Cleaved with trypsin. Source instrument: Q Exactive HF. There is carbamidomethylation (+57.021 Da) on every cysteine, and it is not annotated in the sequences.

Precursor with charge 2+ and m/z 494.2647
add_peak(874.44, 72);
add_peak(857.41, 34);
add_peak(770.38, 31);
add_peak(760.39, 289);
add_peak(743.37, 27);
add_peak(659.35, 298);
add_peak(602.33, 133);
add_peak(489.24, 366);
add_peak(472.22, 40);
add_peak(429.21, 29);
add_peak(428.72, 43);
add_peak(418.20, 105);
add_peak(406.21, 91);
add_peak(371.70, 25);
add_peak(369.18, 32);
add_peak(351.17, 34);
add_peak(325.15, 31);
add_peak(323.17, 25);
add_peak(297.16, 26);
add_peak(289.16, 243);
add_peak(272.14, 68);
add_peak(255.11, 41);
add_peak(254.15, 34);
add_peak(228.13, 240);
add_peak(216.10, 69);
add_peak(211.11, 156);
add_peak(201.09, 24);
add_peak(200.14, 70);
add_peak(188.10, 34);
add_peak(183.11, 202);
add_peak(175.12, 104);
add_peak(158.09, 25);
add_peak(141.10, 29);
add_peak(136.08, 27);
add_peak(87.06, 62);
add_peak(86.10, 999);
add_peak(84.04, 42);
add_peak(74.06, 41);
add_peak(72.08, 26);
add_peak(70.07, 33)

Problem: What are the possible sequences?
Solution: LNTGLAENR
Assignment confidence: 99%

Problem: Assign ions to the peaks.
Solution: 86.10 imm. L/I, 489.24 y4, 659.35 y6, 760.39 y7, 289.16 y2, 228.13 b2, 211.11 b2-17, 602.33 y5, 418.20 y3, 175.12 y1, 874.44 y8, 200.14 a2, 216.10 internal-NT, 272.14 y2-17, 87.06 imm. N, 428.72 y8-18^2, 84.04 imm. E-18, 74.06 imm. T, 472.22 y4-17, 857.41 y8-17, 188.10 internal-NT-28, 369.18 b4-17, 429.21 y8-17^2, 743.37 y7-17, 371.70 y7-18^2, 158.09 y1-17, 201.09 internal-AE

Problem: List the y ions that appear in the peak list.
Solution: y1, y2, y3, y4, y5, y6, y7 and y8.